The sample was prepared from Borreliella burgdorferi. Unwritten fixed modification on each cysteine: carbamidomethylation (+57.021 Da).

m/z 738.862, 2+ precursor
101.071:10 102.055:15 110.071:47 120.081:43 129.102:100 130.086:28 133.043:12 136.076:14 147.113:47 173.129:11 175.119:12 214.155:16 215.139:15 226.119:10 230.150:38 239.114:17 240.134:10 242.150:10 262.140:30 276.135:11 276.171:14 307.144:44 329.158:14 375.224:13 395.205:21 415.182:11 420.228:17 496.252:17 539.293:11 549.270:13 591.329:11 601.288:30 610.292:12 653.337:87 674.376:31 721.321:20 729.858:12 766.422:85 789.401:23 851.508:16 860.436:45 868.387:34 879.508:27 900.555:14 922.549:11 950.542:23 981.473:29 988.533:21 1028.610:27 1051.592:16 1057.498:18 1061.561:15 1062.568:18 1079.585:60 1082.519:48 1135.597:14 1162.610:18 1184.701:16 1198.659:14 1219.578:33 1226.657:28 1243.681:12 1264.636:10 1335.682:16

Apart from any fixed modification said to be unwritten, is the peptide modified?
Yes - phosphorylation on Y8 and deamidation on N9.

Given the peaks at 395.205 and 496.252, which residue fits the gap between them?
The gap comes to 101.047. The residue that fits is threonine (T), residue mass 101.048.

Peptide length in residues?
Length: 11 residues.

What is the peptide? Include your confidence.
1) EKHTIHIY(+79.97)N(+0.98)IK (confidence 98%)

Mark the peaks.
a(1) at 102.055, imm(H) at 110.071, y(1)-H2O at 129.102, y(1)-NH3 at 130.086, imm(Y) at 136.076, y(1) at 147.113, a(2) at 230.150, b(2)-H2O at 240.134, y(3) at 375.224, b(3) at 395.205, b(4) at 496.252, b(5)-H2O at 591.329, y(9)-H2O++ at 601.288, y(9)++ at 610.292, precursor-H2O++ at 729.858, y(6) at 868.387, y(7) at 981.473, y(8) at 1082.519, y(9) at 1219.578

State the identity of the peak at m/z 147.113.
At m/z 147.113 the ion is y(1), which denotes the last residue (K), charge 1+.

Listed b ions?
b3 and b4.

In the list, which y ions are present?
y1, y3, y6, y7, y8 and y9.